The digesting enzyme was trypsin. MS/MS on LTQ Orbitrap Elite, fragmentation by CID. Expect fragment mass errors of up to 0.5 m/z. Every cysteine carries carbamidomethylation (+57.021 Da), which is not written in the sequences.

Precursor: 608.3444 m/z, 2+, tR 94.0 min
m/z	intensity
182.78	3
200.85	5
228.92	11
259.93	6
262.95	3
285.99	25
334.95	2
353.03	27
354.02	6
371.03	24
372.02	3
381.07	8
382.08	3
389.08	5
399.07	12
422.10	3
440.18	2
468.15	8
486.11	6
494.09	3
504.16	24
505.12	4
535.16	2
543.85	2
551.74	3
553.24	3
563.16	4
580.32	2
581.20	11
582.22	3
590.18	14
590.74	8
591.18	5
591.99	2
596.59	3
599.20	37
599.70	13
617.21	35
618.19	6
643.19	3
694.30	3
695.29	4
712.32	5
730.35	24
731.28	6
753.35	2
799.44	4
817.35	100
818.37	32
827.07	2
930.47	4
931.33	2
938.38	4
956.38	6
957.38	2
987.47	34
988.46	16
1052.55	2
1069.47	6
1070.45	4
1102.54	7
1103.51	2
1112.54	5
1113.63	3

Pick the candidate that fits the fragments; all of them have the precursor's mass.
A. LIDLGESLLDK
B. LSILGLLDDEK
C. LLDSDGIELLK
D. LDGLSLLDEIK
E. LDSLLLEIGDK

D, LDGLSLLDEIK. Match counts for b and y ions: 5 for A, 4 for B, 6 for C, 20 for D and 6 for E.

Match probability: 99%
Ions assigned:
- 228.92: b2+
- 285.99: b3+
- 371.03: a4+ or y3-H2O+
- 381.07: b4-H2O+
- 389.08: y3+
- 399.07: b4+
- 468.15: b5-H2O+
- 504.16: y4+
- 505.12: y4+ isotope
- 551.74: y10++
- 581.20: b6-H2O+
- 582.22: b6-H2O+ isotope
- 617.21: y5+
- 618.19: y5+ isotope
- 694.30: b7-H2O+
- 730.35: y6+
- 731.28: y6+ isotope
- 817.35: y7+
- 818.37: y7+ isotope
- 930.47: y8+
- 931.33: y8+ isotope
- 938.38: b9-H2O+
- 956.38: b9+
- 957.38: b9+ isotope
- 987.47: y9+
- 988.46: y9+ isotope
- 1069.47: b10+
- 1070.45: b10+ isotope
- 1102.54: y10+
- 1103.51: y10+ isotope